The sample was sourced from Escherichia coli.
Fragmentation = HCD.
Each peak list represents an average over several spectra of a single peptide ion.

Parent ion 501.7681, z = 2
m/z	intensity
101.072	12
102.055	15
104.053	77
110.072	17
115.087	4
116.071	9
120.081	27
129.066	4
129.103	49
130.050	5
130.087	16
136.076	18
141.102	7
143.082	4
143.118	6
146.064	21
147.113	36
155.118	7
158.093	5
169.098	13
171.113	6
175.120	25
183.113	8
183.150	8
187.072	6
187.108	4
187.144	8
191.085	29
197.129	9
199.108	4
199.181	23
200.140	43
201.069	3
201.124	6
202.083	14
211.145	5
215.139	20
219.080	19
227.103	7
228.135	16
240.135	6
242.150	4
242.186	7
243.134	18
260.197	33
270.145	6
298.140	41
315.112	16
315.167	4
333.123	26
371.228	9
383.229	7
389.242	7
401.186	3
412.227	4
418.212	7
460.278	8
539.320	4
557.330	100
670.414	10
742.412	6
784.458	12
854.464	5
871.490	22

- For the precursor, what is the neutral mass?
  Subtract 1.00728 from the m/z and multiply the result by 2: 1001.522 Da.

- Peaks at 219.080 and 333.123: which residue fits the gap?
  Delta = 114.043; match: asparagine (N) (residue mass 114.043).

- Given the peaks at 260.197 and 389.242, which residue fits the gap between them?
  The distance between the peaks is 129.045, which fits the residue mass of glutamate (E), 129.043.

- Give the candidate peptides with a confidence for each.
  MSNIPAELK [almost certain, 99%]

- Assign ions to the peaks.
  102.055 (E immonium); 104.053 (M immonium); 129.103 (y1-H2O); 130.087 (y1-NH3); 141.102 (internal-PA-CO); 147.113 (y1); 169.098 (internal-PA); 183.150 (internal-IP-CO); 191.085 (a2); 200.140 (internal-NI-CO); 201.069 (b2-H2O); 202.083 (internal-SN); 211.145 (internal-IP); 215.139 (internal-EL-CO); 219.080 (b2); 228.135 (internal-NI); 242.186 (y2-H2O); 243.134 (internal-EL); 260.197 (y2); 298.140 (internal-PAE); 315.112 (b3-H2O); 315.167 (internal-SNI); 333.123 (b3); 371.228 (y3-H2O); 389.242 (y3); 460.278 (y4); 539.320 (y5-H2O); 557.330 (y5); 670.414 (y6); 784.458 (y7); 854.464 (y8-NH3); 871.490 (y8)

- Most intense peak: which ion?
  For m/z 557.330, the assignment is y5: the last 5 residues (PAELK), charge 1+.